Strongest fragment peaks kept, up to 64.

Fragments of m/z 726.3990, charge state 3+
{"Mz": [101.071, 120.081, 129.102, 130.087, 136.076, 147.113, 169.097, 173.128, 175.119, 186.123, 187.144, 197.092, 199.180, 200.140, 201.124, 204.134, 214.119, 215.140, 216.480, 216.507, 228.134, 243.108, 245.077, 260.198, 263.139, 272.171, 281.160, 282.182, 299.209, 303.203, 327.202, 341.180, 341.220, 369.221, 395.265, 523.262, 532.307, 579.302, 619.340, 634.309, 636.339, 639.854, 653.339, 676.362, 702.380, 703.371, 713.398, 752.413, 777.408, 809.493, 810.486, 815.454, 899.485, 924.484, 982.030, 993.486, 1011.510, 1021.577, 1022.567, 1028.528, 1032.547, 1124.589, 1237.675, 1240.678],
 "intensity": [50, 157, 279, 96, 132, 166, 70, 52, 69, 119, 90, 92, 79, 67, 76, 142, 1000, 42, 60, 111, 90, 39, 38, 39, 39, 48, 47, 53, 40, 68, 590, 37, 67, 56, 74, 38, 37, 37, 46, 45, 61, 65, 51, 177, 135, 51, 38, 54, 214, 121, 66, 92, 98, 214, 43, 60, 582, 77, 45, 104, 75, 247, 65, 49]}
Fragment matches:
- 120.081: imm(F)
- 129.102: y1-H2O
- 130.087: y1-NH3
- 136.076: imm(Y)
- 147.113: y1
- 187.144: a2
- 215.140: b2
- 260.198: y2
- 341.180: internal-PDK
- 636.339: y10++
- 639.854: b11++
- 653.339: y5
- 713.398: b12++
- 752.413: y6
- 809.493: b7
- 899.485: y7
- 982.030: y16++
- 1011.510: y8-NH3
- 1021.577: b9
- 1028.528: y8
- 1032.547: y17++
Best hit: LTDIRPIPDKEFVETYIK (confidence 0.99)
Modifications: none
Precursor mass error: -1.3 ppm
Bonds covered: 11 of 17
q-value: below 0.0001
Protein: Syndetin (VPS50, Q96JG6)
Position in protein: 891-908
Precursor neutral mass: 2176.175 Da
Order taken from the database: D3-I7, E14-Y16
Another precursor seems to contribute: VNLLSFTGSTQVGK, charge 2, m/z 725.90; its peaks: y2 204.134, b2 214.119, y3 303.203, b3 327.202, y5 532.307, y6 619.340, y7 676.362, y8 777.408, y9 924.484, y11 1124.589, y12 1237.675

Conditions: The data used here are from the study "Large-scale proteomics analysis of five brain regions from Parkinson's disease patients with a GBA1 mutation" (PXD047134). Source organism: Homo sapiens. Sample conditions: material: brain tissue; clinical group: control. Cleaved with trypsin. Peptides were fragmented with HCD and the spectra were recorded on Q Exactive HF.